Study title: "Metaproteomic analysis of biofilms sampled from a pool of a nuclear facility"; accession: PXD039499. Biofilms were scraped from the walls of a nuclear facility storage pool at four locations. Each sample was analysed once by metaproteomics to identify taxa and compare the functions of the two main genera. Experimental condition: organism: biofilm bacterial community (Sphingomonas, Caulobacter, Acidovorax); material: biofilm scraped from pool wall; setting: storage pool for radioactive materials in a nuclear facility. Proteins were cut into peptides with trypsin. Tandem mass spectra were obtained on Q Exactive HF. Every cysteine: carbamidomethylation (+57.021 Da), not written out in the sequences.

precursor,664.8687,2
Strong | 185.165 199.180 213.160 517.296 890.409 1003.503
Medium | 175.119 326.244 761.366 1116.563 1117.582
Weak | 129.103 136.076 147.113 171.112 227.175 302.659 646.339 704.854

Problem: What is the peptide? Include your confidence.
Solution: VLLIEDEPTTAK
Probability: 0.99
Other candidates: none close

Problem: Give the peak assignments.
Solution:
  129.103 y1-H2O
  147.113 y1
  185.165 a2
  199.180 int. LL-CO
  213.160 b2
  227.175 int. LL
  326.244 b3
  517.296 y5
  646.339 y6
  761.366 y7
  890.409 y8
  1003.503 y9
  1116.563 y10

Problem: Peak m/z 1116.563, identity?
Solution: That peak, m/z 1116.563, is y10: the last 10 residues (LIEDEPTTAK), charge 1+.

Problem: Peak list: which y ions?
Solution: y1, y5, y6, y7, y8, y9 and y10.

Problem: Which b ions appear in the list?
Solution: b2 and b3.